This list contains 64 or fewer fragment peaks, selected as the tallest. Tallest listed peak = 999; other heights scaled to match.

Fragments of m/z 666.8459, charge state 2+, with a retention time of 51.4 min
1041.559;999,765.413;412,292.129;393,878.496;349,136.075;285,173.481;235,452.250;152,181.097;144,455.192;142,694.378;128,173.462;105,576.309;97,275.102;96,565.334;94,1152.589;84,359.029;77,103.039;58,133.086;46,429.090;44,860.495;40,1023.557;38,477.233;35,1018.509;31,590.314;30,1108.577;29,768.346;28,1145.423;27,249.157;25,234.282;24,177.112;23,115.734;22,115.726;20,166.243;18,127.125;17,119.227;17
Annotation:
y4 452.25
y5 +I 565.33
y6 +E 694.38
y7 +A 765.41
y8 +I 878.50
y9 +Y 1041.56
b2 +YQ 292.13
b3 +Y 455.19
y9-H2O 1023.56
y10-NH3 1152.59
y10-H2O²⁺ 576.31
b2-NH3 275.10
int. YIAE 477.23
Imm-Y 136.08
Best hit: YQYIAEIFGTK, secure
Molecular formula: C64H93N13O18
Calculated mass: 1331.6762 Da
Matched intensity: 76%
Bond coverage: 6 of 10

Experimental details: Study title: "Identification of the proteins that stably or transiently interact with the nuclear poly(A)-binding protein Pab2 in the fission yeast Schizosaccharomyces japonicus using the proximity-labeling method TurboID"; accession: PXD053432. The sample comes from Schizosaccharomyces japonicus. The sample: material: vegetative cells; genotype: parental strain (untagged); treatment: no bait (parental control); extract: streptavidin enrichment of biotinylated proteins. Proteolysis: trypsin. Measured on Orbitrap Fusion (HCD).